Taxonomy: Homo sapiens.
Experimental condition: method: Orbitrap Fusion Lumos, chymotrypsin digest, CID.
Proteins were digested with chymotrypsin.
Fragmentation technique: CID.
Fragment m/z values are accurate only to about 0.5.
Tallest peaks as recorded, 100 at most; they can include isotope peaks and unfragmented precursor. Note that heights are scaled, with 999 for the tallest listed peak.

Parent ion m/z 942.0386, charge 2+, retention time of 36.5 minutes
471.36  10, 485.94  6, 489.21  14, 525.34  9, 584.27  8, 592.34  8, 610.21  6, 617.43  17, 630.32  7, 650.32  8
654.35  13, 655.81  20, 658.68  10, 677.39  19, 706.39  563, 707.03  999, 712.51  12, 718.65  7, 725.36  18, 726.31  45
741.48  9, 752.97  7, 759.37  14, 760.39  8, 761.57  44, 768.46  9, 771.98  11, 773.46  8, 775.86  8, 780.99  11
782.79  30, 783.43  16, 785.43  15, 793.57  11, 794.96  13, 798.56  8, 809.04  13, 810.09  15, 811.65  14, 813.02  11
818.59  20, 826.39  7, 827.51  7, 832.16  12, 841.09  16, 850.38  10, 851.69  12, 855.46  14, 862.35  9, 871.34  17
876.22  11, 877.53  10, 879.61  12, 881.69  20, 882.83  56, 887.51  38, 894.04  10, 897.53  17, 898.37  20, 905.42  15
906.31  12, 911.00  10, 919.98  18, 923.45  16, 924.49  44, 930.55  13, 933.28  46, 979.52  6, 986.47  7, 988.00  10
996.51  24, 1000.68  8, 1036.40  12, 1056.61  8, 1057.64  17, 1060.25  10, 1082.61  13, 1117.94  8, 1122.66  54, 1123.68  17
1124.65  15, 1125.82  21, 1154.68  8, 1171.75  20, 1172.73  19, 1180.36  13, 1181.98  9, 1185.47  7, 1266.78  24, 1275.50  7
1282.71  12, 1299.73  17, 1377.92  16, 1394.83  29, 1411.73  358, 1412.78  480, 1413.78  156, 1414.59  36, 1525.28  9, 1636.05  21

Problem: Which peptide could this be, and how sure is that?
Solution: VNKEIQNAVNGVKQIKT
Probability: 99%
Also possible: none close

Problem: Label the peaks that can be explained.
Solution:
707.03 y13(2+)
818.59 b15(2+)
882.83 b16(2+)
887.51 y8
933.28 precursor-H2O(2+)
996.51 b9
1171.75 y11
1172.73 y11 13C
1266.78 b12
1412.78 y13
1413.78 y13 13C
1636.05 b15

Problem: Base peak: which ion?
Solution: The ion y13(2+) accounts for m/z 707.03: the last 13 residues (IQNAVNGVKQIKT), charge 2+.

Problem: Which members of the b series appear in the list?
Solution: b9, b12, b15 and b16.

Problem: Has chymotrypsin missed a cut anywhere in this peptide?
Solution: It has none.

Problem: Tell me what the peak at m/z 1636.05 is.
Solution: m/z 1636.05 is assigned as b15, that is, the first 15 residues (VNKEIQNAVNGVKQI), charge 1+.